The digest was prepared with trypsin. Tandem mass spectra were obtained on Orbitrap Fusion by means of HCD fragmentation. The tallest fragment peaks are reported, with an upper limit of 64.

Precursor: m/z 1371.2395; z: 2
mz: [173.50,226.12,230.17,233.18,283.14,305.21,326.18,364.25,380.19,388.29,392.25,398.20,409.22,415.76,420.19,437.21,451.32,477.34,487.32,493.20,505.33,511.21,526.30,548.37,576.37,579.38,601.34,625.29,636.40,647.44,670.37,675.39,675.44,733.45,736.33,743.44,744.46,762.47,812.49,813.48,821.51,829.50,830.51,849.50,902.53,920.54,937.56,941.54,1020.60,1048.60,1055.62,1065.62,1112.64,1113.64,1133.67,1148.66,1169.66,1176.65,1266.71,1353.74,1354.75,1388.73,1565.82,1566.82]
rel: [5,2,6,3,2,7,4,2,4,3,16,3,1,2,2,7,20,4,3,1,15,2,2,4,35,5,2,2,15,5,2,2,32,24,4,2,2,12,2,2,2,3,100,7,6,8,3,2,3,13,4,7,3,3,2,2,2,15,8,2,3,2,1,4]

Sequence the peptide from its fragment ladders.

Since the precursor at m/z 1371.2395 has charge 2+, its neutral mass is 2740.464 Da.

Start at 19.018 (water plus a proton) and follow the y series from the C-terminus:
y1 451.32: +432.30 = K(+304.21)
y2 579.38: +128.06 = Q
y3 636.40: +57.02 = G
y4 733.45: +97.05 = P
y5 830.51: +97.06 = P
y7 1055.62: +225.11 = a gap (could be P + Q, in either order)
y8 1112.64: +57.02 = G
y9 1169.66: +57.02 = G
y10 1266.71: +97.05 = P
y11 1353.74: +87.03 = S
y13 1565.82: +212.08 = a gap (could be D + P, in either order)
From: last y ion; to: whole peptide (MH+); difference: 1175.65 = a stretch of undetermined residues

Beginning at a proton (1.007), read the b ions from the N-terminus:
b1 392.25: +391.24 = S with the terminal +304.21
b2 505.33: +113.08 = L/I
b3 576.37: +71.04 = A
b4 675.44: +99.07 = V
b5 762.47: +87.03 = S
b6 849.50: +87.03 = S
b7 920.54: +71.04 = A
b8 1048.60: +128.06 = Q
b9 1176.65: +128.05 = Q
b11 1388.73: +212.08 = a gap (could be D + P, in either order)

Combined: (+304.21)-SLAVSSAQQ<212.08>SPGG<225.11>PPGQK(+304.21). These steps give only the mass of each gap. Each L may be isoleucine.

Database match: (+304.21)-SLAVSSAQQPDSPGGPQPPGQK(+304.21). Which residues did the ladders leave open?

Gap 212.08 -> PD (212.080)
Gap 225.11 -> PQ (225.111)
Total: 2740.464 Da calculated, 2740.464 Da from the precursor.

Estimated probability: 0.99
Explained peaks: 226.12 internal QP, 283.14 internal GPQ, 305.21 tag ion, 364.25 a1, 380.19 internal GPQP, 392.25 b1, 437.21 internal PGGPQ, 451.32 y1, 477.34 a2, 487.32 b2-18, 505.33 b2, 511.21 internal PDSPGG, 548.37 a3, 576.37 b3, 579.38 y2, 636.40 y3, 647.44 a4, 675.44 b4, 733.45 y4, 744.46 b5-18, 762.47 b5, 813.48 y5-17, 821.51 a6, 830.51 y5, 849.50 b6, 902.53 b7-18, 920.54 b7, 941.54 y6-17, 1020.60 a8, 1048.60 b8, 1055.62 y7, 1112.64 y8, 1113.64 y8+i, 1148.66 a9, 1169.66 y9, 1176.65 b9, 1266.71 y10, 1353.74 y11, 1354.75 y11+i, 1388.73 b11, 1565.82 y13